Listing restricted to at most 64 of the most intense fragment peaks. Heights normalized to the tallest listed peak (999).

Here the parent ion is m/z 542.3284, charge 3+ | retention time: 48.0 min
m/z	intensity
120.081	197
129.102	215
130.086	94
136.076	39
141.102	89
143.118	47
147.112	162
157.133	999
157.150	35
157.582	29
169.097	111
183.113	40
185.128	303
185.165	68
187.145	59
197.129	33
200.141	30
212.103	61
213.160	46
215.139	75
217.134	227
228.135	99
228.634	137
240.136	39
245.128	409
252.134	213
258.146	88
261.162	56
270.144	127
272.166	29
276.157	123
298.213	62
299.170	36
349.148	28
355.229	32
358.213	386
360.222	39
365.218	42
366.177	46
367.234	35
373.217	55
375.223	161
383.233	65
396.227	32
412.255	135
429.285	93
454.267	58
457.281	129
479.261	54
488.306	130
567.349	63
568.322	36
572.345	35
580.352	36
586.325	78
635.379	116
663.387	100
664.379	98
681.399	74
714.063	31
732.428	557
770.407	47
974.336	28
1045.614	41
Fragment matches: 157.133 (a2) | 732.428 (y6) | 245.128 (int PF) | 358.213 (int PFL) | 185.128 (b2) | 217.134 (int PF-CO) | 129.102 (y1-H2O) | 252.134 (int PAT-H2O) | 120.081 (immonium F) | 147.112 (y1) | 375.223 (y3) | 412.255 (b4) | 488.306 (y4) | 457.281 (int LVPF) | 270.144 (int PAT) | 276.157 (y2) | 635.379 (y5) | 169.097 (int PA) | 663.387 (b7-H2O) | 228.135 (int LN) | 664.379 (y12 2+) | 130.086 (y1-NH3) | 141.102 (int PA-CO) | 258.146 (y2-H2O) | 586.325 (int PFLVE) | 215.139 (int TL) | 681.399 (b7) | 185.165 (int LV-CO) | 298.213 (b3) | 212.103 (int NP) | 187.145 (int TL-CO) | 261.162 (int FL) | 213.160 (int LV) | 1045.614 (y9) | 580.352 (b6) | 197.129 (int VP) | 396.227 (int LNPA) | 200.141 (int LN-CO)
Proposed peptide: AILNPATLVPFLVEK
Est. probability: 99%
Modified residues: none
Mass error: +2.1 ppm
Explained intensity: 83%
Cleavages seen: 11 of 14
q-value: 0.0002
Neutral mass: 1623.963 Da
Order not shown by the fragments: A1-I2, P5-A6, L8-V9

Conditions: Protease: trypsin. The instrument was Q Exactive HF, and the fragmentation method was HCD.